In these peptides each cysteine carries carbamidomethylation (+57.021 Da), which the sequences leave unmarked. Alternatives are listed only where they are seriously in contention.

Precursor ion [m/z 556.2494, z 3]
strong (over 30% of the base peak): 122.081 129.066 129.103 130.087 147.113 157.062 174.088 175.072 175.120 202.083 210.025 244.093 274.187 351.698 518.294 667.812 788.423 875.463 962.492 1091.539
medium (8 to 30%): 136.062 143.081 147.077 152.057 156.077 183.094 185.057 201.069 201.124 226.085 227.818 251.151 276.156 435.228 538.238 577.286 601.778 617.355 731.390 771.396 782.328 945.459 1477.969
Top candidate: NSMNEESSGNVNKEK
Match confidence: 99%
Molecular formula: C64H107N21O29S | Monoisotopic mass: 1665.7264 Da | Mass error: -0.0 ppm | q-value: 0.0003 | Organism: Saccharomyces cerevisiae | Neutral mass: 1665.726 Da
Matched peaks:
y1-H2O: 129.103
y1-NH3: 130.087
SS-CO internal: 147.077
y1: 147.113
SS-H2O internal: 157.062
a2: 174.088
SS internal: 175.072
b2-NH3: 185.057
b2: 202.083
NE internal: 244.093
y2: 276.156
y4: 518.294
y11-H2O^2+: 601.778
y5: 617.355
y12^2+: 667.812
y6: 731.390
y7-NH3: 771.396
y7: 788.423
y8: 875.463
y9-NH3: 945.459
y9: 962.492
y10: 1091.539

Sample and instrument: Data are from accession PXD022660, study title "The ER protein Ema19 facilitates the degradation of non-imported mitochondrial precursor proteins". Species listed for the study: Chlamydomonas reinhardtii and Saccharomyces cerevisiae. The sample: material: cell lysate; medium: full medium with 2% glucose; extract: GFP-Trap co-immunoprecipitation, on-bead tryptic digest. Enzymatic digestion was performed using trypsin. Spectra from Q Exactive HF. Charge deconvolution was applied to those fragments whose charge was readable.